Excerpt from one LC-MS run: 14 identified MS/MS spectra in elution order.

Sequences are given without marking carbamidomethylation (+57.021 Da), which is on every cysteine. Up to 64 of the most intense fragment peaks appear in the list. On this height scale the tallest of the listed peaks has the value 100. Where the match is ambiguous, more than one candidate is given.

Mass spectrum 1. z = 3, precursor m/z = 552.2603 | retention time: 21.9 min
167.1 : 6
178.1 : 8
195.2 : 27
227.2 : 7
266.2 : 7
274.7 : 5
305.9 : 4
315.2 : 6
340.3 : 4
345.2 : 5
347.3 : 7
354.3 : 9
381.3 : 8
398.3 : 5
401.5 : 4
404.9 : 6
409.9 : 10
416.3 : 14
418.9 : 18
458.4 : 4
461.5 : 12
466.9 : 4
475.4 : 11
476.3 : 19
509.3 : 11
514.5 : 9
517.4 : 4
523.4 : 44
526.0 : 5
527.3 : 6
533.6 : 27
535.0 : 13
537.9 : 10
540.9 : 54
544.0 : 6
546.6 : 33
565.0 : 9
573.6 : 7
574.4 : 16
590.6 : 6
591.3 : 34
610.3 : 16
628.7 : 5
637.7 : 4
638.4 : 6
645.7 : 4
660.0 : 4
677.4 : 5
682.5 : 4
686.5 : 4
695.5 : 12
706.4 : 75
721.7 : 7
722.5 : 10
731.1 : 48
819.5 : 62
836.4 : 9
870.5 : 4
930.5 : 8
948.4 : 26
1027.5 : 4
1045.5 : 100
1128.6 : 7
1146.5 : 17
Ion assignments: 347.3 [y3] | 476.3 [y4] | 591.3 [y5] | 706.4 [y6] | 819.5 [y7] | 948.4 [y8] | 1045.5 [y9] | 523.4 [y9²⁺] | 1146.5 [y10] | 695.5 [y12²⁺] | 731.1 [y13²⁺] | 533.6 [y14³⁺] | 195.2 [b2] | 266.2 [b3] | 381.3 [b4] | 509.3 [b5] | 610.3 [b6] | 354.3 [b7²⁺] | 836.4 [b8] | 418.9 [b8²⁺] | 475.4 [b9²⁺] | 930.5 [y8-H2O] | 1027.5 [y9-H2O] | 514.5 [y9-H2O²⁺] | 1128.6 [y10-H2O] | 565.0 [y10-H2O²⁺] | 686.5 [y12-H2O²⁺] | 167.1 [a2] | 409.9 [b8-H2O²⁺ or y7²⁺] | 546.6 [prec-H2O³⁺]
Putative peptide: GHADKTPELDDETAR (99%)

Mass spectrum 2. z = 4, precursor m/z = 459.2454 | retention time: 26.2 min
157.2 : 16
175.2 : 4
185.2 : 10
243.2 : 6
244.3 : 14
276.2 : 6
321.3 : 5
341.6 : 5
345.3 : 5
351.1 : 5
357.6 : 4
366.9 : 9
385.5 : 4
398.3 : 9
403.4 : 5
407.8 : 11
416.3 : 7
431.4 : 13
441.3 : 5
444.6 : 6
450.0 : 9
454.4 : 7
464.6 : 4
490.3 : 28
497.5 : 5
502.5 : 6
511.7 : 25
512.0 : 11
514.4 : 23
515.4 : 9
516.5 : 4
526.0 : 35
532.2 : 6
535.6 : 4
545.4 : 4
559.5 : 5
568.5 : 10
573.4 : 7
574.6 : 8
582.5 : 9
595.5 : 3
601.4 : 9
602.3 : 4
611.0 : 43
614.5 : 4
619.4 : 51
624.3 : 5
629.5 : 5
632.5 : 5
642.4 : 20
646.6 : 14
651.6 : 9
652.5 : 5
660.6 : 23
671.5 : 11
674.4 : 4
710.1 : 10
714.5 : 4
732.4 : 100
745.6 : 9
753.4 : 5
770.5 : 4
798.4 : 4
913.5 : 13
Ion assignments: 244.3 [y2] | 345.3 [y3] | 416.3 [y4] | 614.5 [y6] | 671.5 [y7] | 798.4 [b6] | 913.5 [b7] | 526.0 [b8²⁺] | 582.5 [b9²⁺] | 611.0 [b10²⁺] | 407.8 [b10³⁺] | 660.6 [b11²⁺] | 710.1 [b12²⁺] | 745.6 [b13²⁺] | 398.3 [y4-H2O] | 514.4 [b4-H2O] | 574.6 [y15³⁺ or y11-H2O²⁺]
Putative peptide: LDRFHEDHLGVVATPK (99%)

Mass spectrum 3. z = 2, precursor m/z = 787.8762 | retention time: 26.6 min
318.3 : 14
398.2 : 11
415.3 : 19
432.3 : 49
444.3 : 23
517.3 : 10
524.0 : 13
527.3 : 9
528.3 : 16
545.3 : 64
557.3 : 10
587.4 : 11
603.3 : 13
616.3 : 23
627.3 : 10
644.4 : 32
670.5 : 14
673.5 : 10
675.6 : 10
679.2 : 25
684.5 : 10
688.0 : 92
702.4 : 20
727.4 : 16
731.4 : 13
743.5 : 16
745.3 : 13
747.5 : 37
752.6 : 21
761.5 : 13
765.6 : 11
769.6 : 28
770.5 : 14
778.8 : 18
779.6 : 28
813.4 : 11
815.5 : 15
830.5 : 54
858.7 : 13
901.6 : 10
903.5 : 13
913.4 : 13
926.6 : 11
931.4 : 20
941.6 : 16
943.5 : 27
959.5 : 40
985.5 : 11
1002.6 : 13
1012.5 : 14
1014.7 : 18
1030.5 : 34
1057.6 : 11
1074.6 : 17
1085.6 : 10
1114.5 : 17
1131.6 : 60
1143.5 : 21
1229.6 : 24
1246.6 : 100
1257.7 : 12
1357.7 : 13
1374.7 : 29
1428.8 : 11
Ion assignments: 318.3 [y3] | 432.3 [y4] | 545.3 [y5] | 644.4 [y6] | 830.5 [y7] | 959.5 [y8] | 1074.6 [y9] | 1131.6 [y10] | 1246.6 [y11] | 1374.7 [y12] | 688.0 [y12²⁺] | 752.6 [y13²⁺] | 444.3 [b4] | 616.3 [b6] | 745.3 [b7] | 931.4 [b8] | 1030.5 [b9] | 1143.5 [b10] | 1257.7 [b11] | 1428.8 [b13] | 415.3 [y4-NH3] | 527.3 [y5-H2O] | 528.3 [y5-NH3] | 627.3 [y6-NH3] | 813.4 [y7-NH3] | 941.6 [y8-H2O] | 1114.5 [y10-NH3] | 1357.7 [y12-NH3] | 727.4 [b7-H2O] | 913.4 [b8-H2O] | 1012.5 [b9-H2O] | 903.5 [a8] | 1229.6 [y11-NH3 or a11]
Putative peptide: AEKDGDEWVINGNK (99%)

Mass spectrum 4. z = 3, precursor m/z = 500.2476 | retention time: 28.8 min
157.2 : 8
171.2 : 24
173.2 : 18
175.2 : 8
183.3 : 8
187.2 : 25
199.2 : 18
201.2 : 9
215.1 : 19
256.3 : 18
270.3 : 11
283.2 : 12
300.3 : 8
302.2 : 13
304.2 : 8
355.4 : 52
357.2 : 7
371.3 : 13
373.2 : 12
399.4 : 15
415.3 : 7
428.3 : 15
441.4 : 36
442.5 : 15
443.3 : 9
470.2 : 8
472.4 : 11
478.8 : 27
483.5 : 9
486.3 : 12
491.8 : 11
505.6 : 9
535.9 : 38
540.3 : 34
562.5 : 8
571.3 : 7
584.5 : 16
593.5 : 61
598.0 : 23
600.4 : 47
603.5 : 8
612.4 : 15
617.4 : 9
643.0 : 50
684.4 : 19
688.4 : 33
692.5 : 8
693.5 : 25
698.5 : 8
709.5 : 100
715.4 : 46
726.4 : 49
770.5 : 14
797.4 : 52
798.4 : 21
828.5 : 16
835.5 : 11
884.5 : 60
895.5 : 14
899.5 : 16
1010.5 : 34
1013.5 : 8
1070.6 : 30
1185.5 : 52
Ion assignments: 175.2 [y1] | 304.2 [y2] | 441.4 [y3] | 540.3 [y4] | 726.4 [y5] | 797.4 [y6] | 399.4 [y6²⁺] | 884.5 [y7] | 1013.5 [y8] | 1070.6 [y9] | 535.9 [y9²⁺] | 1185.5 [y10] | 593.5 [y10²⁺] | 643.0 [y11²⁺] | 693.5 [y12²⁺] | 215.1 [b2] | 486.3 [b5] | 157.2 [y1-H2O] | 584.5 [y10-H2O²⁺] | 187.2 [a2] | 684.4 [y12-H2O²⁺ or b7-H2O] | 442.5 [y3 M+1] | 798.4 [y6 M+1]
Putative peptide: LTVDGESAWVHER (99%)

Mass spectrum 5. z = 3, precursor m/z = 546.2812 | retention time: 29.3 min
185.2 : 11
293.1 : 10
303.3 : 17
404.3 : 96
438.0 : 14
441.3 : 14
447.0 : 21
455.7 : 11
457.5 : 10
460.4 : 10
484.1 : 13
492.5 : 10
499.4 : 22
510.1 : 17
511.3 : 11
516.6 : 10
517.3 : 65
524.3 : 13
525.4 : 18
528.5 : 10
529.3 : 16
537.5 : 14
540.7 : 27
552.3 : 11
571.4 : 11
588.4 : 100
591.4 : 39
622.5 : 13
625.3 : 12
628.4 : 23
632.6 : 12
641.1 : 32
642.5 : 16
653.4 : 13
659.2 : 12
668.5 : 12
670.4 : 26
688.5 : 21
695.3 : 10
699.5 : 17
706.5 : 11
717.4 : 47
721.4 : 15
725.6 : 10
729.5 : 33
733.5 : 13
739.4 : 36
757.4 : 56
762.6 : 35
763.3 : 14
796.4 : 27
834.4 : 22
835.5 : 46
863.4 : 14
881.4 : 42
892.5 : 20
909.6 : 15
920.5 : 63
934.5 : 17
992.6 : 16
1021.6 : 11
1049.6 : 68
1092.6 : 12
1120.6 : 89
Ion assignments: 303.3 [y3] | 404.3 [y4] | 517.3 [y5] | 588.4 [y6] | 717.4 [y7] | 591.4 [y11²⁺] | 670.4 [b6] | 757.4 [b7] | 920.5 [b8] | 1049.6 [b9] | 525.4 [b9²⁺] | 1120.6 [b10] | 499.4 [y5-H2O] | 863.4 [y8-NH3] | 739.4 [b7-H2O] | 571.4 [b5 or y6-NH3]
Putative peptide: GELRDVSYEAITAGR (99%)

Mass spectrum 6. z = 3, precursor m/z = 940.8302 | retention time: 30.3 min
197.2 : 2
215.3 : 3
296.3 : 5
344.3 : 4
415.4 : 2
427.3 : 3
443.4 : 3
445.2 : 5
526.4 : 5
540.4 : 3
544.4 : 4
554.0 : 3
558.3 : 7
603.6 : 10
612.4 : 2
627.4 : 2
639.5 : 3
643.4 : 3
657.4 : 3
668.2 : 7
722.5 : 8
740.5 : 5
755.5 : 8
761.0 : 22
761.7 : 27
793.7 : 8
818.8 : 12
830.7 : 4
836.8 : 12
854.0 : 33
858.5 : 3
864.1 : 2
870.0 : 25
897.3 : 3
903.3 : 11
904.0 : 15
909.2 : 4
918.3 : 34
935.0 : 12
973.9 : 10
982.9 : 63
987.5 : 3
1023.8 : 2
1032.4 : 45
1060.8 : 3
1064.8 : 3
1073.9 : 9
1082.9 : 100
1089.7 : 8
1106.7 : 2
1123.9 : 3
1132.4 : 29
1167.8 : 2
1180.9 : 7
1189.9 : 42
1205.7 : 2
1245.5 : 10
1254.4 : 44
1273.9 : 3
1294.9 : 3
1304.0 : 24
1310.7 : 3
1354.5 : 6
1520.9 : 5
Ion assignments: 643.4 [y6] | 427.3 [y8²⁺] | 1106.7 [y10] | 554.0 [y10²⁺] | 1205.7 [y11] | 603.6 [y11²⁺] | 1520.9 [y14] | 761.0 [y14²⁺] | 818.8 [y15²⁺] | 854.0 [y16²⁺] | 918.3 [y17²⁺] | 612.4 [y17³⁺] | 982.9 [y18²⁺] | 1032.4 [y19²⁺] | 1082.9 [y20²⁺] | 1132.4 [y21²⁺] | 755.5 [y21³⁺] | 1189.9 [y22²⁺] | 793.7 [y22³⁺] | 1254.4 [y23²⁺] | 836.8 [y23³⁺] | 1304.0 [y24²⁺] | 1354.5 [y25²⁺] | 903.3 [y25³⁺] | 215.3 [b2] | 443.4 [b4] | 558.3 [b5] | 657.4 [b6] | 197.2 [b2-H2O] | 296.3 [b3-H2O] | 639.5 [b6-H2O] | 740.5 [b7-H2O] | 973.9 [y18-H2O²⁺ or y18-NH3²⁺] | 1073.9 [y20-H2O²⁺ or y20-NH3²⁺] | 1245.5 [y23-H2O²⁺ or y23-NH3²⁺] | 935.0 [prec-H2O³⁺]
Putative peptide: ITVEDVTVEKADGEEVPRPIPASNVR (99%)

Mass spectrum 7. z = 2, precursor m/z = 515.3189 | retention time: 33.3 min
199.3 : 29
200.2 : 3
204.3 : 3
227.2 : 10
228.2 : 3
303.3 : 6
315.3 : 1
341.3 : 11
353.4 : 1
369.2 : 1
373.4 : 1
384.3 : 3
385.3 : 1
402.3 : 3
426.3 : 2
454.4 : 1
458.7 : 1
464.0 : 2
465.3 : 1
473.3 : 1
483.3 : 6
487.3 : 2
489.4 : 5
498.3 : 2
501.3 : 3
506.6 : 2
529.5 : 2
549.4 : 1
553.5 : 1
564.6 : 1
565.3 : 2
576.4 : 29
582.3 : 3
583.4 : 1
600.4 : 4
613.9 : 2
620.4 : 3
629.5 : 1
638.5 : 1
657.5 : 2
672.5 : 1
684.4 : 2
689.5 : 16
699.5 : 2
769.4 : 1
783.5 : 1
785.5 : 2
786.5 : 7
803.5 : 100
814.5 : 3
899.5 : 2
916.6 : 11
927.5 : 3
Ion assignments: 204.3 [y2] | 303.3 [y3] | 402.3 [y4] | 489.4 [y5] | 576.4 [y6] | 689.5 [y7] | 803.5 [y8] | 916.6 [y9] | 227.2 [b2] | 341.3 [b3] | 384.3 [y4-H2O] | 786.5 [y8-NH3] | 899.5 [y9-NH3] | 199.3 [a2] | 426.3 [a4] | 600.4 [a6]
Putative peptide: LINISSVVGK (99%)

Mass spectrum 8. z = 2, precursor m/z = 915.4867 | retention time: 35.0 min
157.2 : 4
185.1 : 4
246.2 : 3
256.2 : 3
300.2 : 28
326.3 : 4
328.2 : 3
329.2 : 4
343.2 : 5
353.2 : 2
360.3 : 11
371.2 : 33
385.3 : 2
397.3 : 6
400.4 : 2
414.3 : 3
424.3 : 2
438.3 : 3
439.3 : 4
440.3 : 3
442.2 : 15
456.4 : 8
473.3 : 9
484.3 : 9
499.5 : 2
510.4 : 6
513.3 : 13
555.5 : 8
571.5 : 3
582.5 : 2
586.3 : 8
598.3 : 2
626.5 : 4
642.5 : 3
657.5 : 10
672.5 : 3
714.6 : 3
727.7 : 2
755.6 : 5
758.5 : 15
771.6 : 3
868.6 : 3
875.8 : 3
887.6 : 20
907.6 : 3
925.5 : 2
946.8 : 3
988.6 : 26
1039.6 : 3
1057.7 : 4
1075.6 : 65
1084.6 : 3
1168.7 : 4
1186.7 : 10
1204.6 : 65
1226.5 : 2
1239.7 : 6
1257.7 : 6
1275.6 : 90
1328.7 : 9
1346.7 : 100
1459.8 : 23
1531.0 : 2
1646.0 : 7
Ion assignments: 246.2 [y2] | 360.3 [y3] | 473.3 [y4] | 586.3 [y5] | 657.5 [y6] | 758.5 [y7] | 887.6 [y8] | 988.6 [y9] | 1075.6 [y10] | 1204.6 [y11] | 1275.6 [y12] | 1346.7 [y13] | 1459.8 [y14] | 1531.0 [y15] | 1646.0 [y16] | 185.1 [b2] | 300.2 [b3] | 371.2 [b4] | 484.3 [b5] | 555.5 [b6] | 626.5 [b7] | 1057.7 [y10-H2O] | 1186.7 [y11-H2O] | 1257.7 [y12-H2O] | 1328.7 [y13-H2O] | 353.2 [b4-H2O] | 925.5 [b10-H2O] | 456.4 [a5]
Putative peptide: AIDALAAESTETALINAR (99%)

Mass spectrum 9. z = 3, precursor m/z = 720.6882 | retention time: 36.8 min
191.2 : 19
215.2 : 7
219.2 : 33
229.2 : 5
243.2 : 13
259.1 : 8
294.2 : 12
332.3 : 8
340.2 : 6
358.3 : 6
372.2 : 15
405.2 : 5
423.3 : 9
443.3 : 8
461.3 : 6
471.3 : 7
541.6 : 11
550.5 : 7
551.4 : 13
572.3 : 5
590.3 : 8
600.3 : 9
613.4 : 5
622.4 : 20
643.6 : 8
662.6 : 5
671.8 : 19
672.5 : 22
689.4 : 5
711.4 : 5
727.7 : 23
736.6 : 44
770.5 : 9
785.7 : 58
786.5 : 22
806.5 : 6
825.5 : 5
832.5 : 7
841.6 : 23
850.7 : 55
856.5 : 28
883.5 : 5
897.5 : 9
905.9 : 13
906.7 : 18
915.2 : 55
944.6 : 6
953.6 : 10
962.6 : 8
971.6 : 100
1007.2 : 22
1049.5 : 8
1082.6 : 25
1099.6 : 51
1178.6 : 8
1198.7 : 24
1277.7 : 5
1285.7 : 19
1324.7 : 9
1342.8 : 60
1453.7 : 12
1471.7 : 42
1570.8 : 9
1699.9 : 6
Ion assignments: 294.2 [y2] | 423.3 [y3] | 551.4 [y4] | 622.4 [y5] | 856.5 [y7] | 1099.6 [y9] | 550.5 [y9²⁺] | 1198.7 [y10] | 1285.7 [y11] | 643.6 [y11²⁺] | 1342.8 [y12] | 1471.7 [y13] | 736.6 [y13²⁺] | 1570.8 [y14] | 1699.9 [y15] | 850.7 [y15²⁺] | 915.2 [y16²⁺] | 1007.2 [y18²⁺] | 219.2 [b2] | 332.3 [b3] | 461.3 [b4] | 590.3 [b5] | 689.4 [b6] | 405.2 [y3-H2O] | 953.6 [y8-H2O] | 1082.6 [y9-NH3] | 1324.7 [y12-H2O] | 841.6 [y15-H2O²⁺] | 905.9 [y16-H2O²⁺] | 443.3 [b4-H2O] | 572.3 [b5-H2O] | 944.6 [b9-H2O] | 191.2 [a2] | 671.8 [y12²⁺ or y18³⁺] | 785.7 [y14²⁺ or y6] | 971.6 [y8 or y17²⁺]
Putative peptide: FALEEVEGSVQDAYAKEFK (99%)

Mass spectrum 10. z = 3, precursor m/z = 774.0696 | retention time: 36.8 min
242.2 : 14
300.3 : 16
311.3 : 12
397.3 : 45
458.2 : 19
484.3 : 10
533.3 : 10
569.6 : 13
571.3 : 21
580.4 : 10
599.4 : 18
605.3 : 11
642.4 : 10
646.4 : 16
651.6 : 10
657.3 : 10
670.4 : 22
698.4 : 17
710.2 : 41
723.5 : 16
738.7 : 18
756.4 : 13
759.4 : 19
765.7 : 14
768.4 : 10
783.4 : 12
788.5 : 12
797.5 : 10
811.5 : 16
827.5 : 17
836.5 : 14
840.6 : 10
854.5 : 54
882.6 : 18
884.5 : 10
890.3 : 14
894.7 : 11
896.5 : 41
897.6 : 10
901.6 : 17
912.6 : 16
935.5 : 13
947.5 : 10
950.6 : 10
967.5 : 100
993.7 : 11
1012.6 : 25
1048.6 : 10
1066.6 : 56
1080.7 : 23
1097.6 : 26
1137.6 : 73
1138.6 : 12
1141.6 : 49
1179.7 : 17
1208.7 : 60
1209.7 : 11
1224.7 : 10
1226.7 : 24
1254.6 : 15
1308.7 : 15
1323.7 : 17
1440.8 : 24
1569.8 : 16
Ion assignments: 300.3 [y3] | 397.3 [y4] | 797.5 [y7] | 854.5 [y8] | 967.5 [y9] | 1066.6 [y10] | 1179.7 [y11] | 1308.7 [y12] | 242.2 [b3] | 484.3 [b5] | 599.4 [b6] | 698.4 [b7] | 827.5 [b8] | 884.5 [b9] | 1012.6 [b10] | 1141.6 [b11] | 1254.6 [b12] | 840.6 [b16²⁺] | 836.5 [y8-H2O] | 1048.6 [y10-H2O] | 710.2 [y13-H2O²⁺] | 670.4 [a7] | 571.3 [b11²⁺ or a6] | 768.4 [prec-H2O³⁺]
Putative peptide: VAALEDVEGQEIVIGRDEPPAL (99%)

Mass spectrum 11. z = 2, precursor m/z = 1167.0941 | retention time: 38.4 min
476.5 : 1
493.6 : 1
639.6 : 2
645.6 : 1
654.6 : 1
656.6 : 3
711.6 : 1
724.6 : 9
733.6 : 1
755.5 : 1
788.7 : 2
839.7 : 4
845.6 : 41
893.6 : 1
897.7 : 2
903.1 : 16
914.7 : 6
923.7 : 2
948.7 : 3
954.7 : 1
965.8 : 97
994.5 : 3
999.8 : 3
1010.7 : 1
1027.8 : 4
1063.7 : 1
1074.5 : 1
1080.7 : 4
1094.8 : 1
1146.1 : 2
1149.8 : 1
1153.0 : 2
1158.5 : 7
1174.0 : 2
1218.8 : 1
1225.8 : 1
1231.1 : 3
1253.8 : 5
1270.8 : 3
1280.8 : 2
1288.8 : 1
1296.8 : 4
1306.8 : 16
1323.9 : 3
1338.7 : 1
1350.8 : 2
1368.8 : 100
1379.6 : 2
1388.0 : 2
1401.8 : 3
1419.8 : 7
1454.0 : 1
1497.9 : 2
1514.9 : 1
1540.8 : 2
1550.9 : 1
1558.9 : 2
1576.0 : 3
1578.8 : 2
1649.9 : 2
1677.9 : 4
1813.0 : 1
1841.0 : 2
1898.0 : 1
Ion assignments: 656.6 [y6] | 965.8 [y9] | 1080.7 [y10] | 1306.8 [y12] | 1419.8 [y13] | 1576.0 [y14] | 914.7 [b8] | 1027.8 [b9] | 1253.8 [b11] | 1368.8 [b12] | 1578.8 [b14] | 1677.9 [b15] | 839.7 [b15²⁺] | 1841.0 [b16] | 948.7 [y9-NH3] | 1401.8 [y13-H2O] | 1558.9 [y14-NH3] | 1350.8 [b12-H2O] | 724.6 [b13-H2O²⁺] | 999.8 [a9] | 1649.9 [a15]
Putative peptide: SVVEDDLRLPEDPLVYGFGGR (99%)

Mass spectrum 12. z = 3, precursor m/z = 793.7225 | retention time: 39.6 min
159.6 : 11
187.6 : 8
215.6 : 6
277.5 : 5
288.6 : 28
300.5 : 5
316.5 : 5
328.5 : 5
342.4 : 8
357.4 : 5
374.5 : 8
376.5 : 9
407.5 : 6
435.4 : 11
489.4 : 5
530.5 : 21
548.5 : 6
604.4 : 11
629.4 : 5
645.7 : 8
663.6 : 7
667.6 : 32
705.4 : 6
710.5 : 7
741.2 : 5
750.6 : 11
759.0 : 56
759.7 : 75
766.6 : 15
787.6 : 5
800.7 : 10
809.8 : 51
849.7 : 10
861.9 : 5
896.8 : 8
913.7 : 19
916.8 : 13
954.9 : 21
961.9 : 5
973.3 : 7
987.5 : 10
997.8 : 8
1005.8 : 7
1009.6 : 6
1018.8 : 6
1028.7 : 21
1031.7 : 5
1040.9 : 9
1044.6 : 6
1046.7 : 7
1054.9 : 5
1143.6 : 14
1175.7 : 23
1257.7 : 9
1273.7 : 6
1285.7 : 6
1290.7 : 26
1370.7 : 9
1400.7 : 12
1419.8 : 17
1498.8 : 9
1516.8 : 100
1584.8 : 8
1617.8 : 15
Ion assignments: 374.5 [y3] | 530.5 [y5] | 667.6 [y6] | 766.6 [y7] | 913.7 [y8] | 1028.7 [y9] | 1175.7 [y10] | 1290.7 [y11] | 1419.8 [y12] | 710.5 [y12²⁺] | 1516.8 [y13] | 759.0 [y13²⁺] | 1617.8 [y14] | 809.8 [y14²⁺] | 973.3 [y17²⁺] | 1046.7 [y18²⁺] | 435.4 [b4] | 548.5 [b5] | 663.6 [b6] | 357.4 [y3-NH3] | 1273.7 [y11-NH3] | 1498.8 [y13-H2O] | 800.7 [y14-H2O²⁺] | 916.8 [y16²⁺ or b16-H2O²⁺]
Putative peptide: SAEFLDVTPEDFDFVHGVNLK (99%)

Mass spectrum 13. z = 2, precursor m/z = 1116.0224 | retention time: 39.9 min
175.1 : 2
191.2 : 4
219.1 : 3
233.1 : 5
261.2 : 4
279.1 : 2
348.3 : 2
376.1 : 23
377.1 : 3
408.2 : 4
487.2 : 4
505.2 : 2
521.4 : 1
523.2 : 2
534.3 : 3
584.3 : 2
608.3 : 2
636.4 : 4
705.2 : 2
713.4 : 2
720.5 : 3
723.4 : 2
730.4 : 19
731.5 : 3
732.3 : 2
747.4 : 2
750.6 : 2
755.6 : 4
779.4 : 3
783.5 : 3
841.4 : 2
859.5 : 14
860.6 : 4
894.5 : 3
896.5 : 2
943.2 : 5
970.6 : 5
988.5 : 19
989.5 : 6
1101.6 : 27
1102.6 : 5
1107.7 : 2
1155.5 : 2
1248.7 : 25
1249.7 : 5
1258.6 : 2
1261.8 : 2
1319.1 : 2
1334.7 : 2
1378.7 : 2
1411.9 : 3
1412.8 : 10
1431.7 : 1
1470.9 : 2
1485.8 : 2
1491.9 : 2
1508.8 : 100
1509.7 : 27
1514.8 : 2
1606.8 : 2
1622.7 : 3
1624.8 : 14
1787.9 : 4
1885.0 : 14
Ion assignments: 175.1 [y1] | 534.3 [y4] | 730.4 [y6] | 859.5 [y7] | 988.5 [y8] | 1101.6 [y9] | 1248.7 [y10] | 1411.9 [y11] | 1508.8 [y12] | 219.1 [b2] | 348.3 [b3] | 608.3 [b5] | 723.4 [b6] | 713.4 [y6-NH3] | 970.6 [y8-H2O] | 1606.8 [y13-NH3] | 191.2 [a2] | 731.5 [y6 M+1] | 860.6 [y7 M+1] | 989.5 [y8 M+1] | 1249.7 [y10 M+1] | 1509.7 [y12 M+1]
Putative peptide: AFEPYDPYFIEEPVMIDR (99%)

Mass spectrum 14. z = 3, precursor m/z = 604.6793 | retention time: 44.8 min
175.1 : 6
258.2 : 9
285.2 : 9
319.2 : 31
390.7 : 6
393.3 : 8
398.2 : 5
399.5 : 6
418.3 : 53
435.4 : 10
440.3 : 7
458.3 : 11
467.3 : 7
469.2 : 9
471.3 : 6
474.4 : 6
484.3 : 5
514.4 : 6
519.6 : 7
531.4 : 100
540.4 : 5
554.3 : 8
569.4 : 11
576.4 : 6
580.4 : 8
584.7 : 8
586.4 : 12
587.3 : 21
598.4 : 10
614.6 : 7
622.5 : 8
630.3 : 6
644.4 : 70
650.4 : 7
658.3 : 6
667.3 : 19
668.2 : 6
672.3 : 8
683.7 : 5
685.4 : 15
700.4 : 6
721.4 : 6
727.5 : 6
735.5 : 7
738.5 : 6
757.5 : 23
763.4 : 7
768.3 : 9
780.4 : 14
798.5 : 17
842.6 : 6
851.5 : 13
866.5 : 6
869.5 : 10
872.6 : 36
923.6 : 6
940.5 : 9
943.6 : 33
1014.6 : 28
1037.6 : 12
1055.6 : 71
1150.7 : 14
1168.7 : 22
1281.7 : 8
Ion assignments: 175.1 [y1] | 319.2 [y3] | 418.3 [y4] | 531.4 [y5] | 644.4 [y6] | 757.5 [y7] | 872.6 [y8] | 943.6 [y9] | 1014.6 [y10] | 672.3 [y13²⁺] | 285.2 [b3] | 398.2 [b4] | 469.2 [b5] | 598.4 [b6] | 685.4 [b7] | 798.5 [b8] | 869.5 [b9] | 435.4 [b9²⁺] | 940.5 [b10] | 1055.6 [b11] | 1168.7 [b12] | 1281.7 [b13] | 514.4 [y5-NH3] | 580.4 [b6-H2O] | 667.3 [b7-H2O] | 780.4 [b8-H2O] | 851.5 [b9-H2O] | 1037.6 [b11-H2O] | 1150.7 [b12-H2O] | 738.5 [b15-H2O²⁺] | 668.2 [b7-H2O M+1]
Putative peptide: INGIAESIAADLILVGSR (99%)

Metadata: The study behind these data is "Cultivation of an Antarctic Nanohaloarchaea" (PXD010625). The sample: run type: fraction series; organism: Candidatus Nanohaloarchaeum antarcticus with Halorubrum lacusprofundi (enrichment co-culture); material: cells (whole cell protein extract); extract: SDS-PAGE gel slice, in-gel trypsin digest; fraction: gel slice below 52 kDa. The digestion used trypsin. Mass spectrometer: Orbitrap Fusion Lumos. Fragments were measured at unit resolution, so match them within 0.5 m/z.